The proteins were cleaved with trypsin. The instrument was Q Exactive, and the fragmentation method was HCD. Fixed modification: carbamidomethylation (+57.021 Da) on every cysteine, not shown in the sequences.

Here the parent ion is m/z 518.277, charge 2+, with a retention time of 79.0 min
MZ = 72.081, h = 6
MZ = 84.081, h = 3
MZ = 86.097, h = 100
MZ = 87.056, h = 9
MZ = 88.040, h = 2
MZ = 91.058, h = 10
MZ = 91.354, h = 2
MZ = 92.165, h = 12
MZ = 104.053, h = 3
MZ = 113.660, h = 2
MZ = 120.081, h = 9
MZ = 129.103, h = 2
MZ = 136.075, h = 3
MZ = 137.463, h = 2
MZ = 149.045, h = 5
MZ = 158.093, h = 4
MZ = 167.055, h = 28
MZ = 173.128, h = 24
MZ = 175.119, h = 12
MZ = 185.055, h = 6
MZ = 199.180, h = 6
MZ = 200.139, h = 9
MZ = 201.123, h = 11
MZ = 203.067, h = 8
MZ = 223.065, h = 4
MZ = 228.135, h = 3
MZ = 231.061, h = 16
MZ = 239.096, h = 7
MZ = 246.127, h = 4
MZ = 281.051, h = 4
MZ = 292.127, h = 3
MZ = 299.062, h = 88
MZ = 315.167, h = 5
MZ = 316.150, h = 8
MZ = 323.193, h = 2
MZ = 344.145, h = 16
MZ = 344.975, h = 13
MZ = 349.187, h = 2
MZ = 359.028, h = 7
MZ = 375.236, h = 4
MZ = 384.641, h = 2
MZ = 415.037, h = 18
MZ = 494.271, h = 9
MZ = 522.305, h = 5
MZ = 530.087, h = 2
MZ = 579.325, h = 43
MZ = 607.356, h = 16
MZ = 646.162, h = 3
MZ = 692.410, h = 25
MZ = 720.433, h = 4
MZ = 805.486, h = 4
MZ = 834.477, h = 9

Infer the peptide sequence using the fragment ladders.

From precursor m/z 518.277 and charge 2+, the neutral mass comes to 1034.539 Da.

y ions, from the C-terminus, starting at water plus a proton (19.018):
y1 175.119: +156.101 = R
y3 375.236: +200.117 = a gap (could be L/I + S, or T + V, in either order)
y4 522.305: +147.069 = F
y5 579.325: +57.020 = G
y6 692.410: +113.085 = L/I
y7 805.486: +113.076 = L/I
End of the y ladder to MH+: 230.06 = tentatively D + D

b series read N-terminus first; origin at a proton (1.007):
b2 231.061: +230.054 = tentatively D + D
b3 344.145: +113.084 = L/I

These steps get as far as <230.054>LLGF<200.117>R, leaving the gaps open. Each L may be isoleucine.

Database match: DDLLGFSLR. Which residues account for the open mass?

Gap 230.054 -> DD (230.054)
Gap 200.117 -> SL (200.116)
Peptide mass: 1034.540 Da (calculated).

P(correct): 99%
Marked peaks:
86.097  Imm-L/I
579.325  y5
692.410  y6
173.128  internal-SL-CO
344.145  b3
231.061  b2
175.119  y1
201.123  internal-SL
120.081  Imm-F
203.067  a2
316.150  a3
522.305  y4
375.236  y3
805.486  y7
158.093  y1-NH3
292.127  internal-GFS
88.040  a1